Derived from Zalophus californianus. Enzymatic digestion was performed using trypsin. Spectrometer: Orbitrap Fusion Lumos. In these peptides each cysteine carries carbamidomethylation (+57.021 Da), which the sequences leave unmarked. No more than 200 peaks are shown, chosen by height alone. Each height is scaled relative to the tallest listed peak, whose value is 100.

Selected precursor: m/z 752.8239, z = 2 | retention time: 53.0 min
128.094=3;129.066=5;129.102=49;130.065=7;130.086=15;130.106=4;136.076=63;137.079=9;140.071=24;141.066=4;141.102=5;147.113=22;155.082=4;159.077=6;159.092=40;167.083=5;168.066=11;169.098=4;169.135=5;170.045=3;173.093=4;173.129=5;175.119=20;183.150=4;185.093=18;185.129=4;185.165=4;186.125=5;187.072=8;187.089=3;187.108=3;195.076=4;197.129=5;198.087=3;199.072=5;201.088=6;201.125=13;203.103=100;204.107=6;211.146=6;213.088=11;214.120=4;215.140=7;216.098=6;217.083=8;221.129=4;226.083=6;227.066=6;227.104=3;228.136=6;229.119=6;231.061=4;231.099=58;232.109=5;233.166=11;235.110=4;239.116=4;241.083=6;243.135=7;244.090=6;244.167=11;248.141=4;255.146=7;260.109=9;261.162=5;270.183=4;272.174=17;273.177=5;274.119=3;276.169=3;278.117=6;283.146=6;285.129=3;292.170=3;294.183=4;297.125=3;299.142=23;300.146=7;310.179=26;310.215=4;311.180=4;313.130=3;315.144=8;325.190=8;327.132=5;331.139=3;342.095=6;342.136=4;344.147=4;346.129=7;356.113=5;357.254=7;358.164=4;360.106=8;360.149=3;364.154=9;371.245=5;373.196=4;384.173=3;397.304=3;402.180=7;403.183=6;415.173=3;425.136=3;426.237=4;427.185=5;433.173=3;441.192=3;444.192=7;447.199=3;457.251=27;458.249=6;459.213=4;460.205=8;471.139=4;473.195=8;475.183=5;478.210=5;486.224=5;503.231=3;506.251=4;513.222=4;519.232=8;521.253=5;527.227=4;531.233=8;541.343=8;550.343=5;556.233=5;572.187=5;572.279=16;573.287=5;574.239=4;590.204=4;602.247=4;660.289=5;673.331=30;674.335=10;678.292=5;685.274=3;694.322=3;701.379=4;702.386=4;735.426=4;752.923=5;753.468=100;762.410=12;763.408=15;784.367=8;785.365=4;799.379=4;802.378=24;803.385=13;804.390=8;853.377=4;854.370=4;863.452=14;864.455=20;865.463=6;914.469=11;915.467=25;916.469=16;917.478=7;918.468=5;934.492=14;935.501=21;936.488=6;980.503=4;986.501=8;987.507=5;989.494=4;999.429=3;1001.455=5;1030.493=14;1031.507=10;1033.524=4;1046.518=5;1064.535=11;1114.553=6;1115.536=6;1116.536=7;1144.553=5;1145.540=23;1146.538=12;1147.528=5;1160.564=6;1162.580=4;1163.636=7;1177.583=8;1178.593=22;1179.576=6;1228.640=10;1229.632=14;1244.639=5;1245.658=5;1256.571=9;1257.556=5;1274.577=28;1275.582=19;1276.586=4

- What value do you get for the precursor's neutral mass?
  1503.633 Da, from (m/z − 1.00728) × 2.

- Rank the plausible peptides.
    TEEDDLETDFYK (0.99)

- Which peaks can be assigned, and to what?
  130.086 [y1-NH3+], 136.076 [immonium Y], 137.079 [immonium Y iso1], 147.113 [y1+], 203.103 [a2+], 204.107 [a2+ iso1], 213.088 [b2-H2O+], 231.099 [b2+], 292.170 [y2-H2O+], 310.179 [y2+], 311.180 [y2+ iso1], 342.136 [b3-H2O+], 344.147 [int(DDL)], 346.129 [int(ETD)], 358.164 [int(DLE)], 360.106 [int(EDD)], 360.149 [b3+], 364.154 [int(TDF)], 457.251 [y3+], 459.213 [int(DLET)], 473.195 [int(EDDL)], 572.187 [b5-H2O+], 572.279 [y4+], 573.287 [y4+ iso1], 590.204 [b5+], 673.331 [y5+], 674.335 [y5+ iso1], 685.274 [b6-H2O+], 784.367 [y6-H2O+], 785.365 [y6-H2O+ iso1], 802.378 [y6+], 803.385 [y6+ iso1], 804.390 [y6+ iso2], 915.467 [y7+], 916.469 [y7+ iso1], 917.478 [y7+ iso2], 1030.493 [y8+], 1256.571 [y10-H2O+], 1257.556 [y10-NH3+], 1274.577 [y10+], 1275.582 [y10+ iso1], 1276.586 [y10+ iso2]